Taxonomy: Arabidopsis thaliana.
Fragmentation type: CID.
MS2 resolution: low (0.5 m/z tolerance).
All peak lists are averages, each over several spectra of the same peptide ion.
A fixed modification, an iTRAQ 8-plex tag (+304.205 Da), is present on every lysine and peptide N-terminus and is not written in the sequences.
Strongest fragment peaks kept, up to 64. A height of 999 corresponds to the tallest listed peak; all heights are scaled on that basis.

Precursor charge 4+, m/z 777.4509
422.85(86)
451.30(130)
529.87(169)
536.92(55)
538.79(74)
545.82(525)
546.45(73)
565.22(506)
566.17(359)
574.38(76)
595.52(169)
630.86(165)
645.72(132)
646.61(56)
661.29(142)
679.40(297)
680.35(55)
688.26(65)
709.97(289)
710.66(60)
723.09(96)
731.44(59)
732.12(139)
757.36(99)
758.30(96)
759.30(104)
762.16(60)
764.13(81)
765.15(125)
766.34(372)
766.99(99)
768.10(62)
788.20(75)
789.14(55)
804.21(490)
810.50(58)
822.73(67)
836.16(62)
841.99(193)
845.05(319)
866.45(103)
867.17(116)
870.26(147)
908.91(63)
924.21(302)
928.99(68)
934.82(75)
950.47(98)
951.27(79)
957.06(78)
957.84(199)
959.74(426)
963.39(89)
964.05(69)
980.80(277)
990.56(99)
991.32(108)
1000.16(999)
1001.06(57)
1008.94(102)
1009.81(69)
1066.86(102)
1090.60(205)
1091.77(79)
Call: SQLGTALTALDSLLQTVPSQVLDK - 0.99
PTMs: only the fixed ones | Chemical formula: C123[13C]14H236N34[15N]2O44 | Calculated mass: 3105.7747 Da | Matched intensity: 50% | Backbone bonds with an ion: 11 of 23
Assignments: 451.30 [y1], 545.82 [y7++], 595.52 [y8++], 679.40 [y3], 680.35 [y3 13C], 709.97 [y10++], 723.09 [b12-H2O++], 732.12 [b12++], 766.34 [y11++], 845.05 [b14++], 866.45 [y13++], 924.21 [y14++], 950.47 [b16-H2O++], 959.74 [b16++], 980.80 [y15++], 1000.16 [b17-H2O++], 1008.94 [b17++], 1066.86 [y17++], 1090.60 [y7], 1091.77 [y7 13C]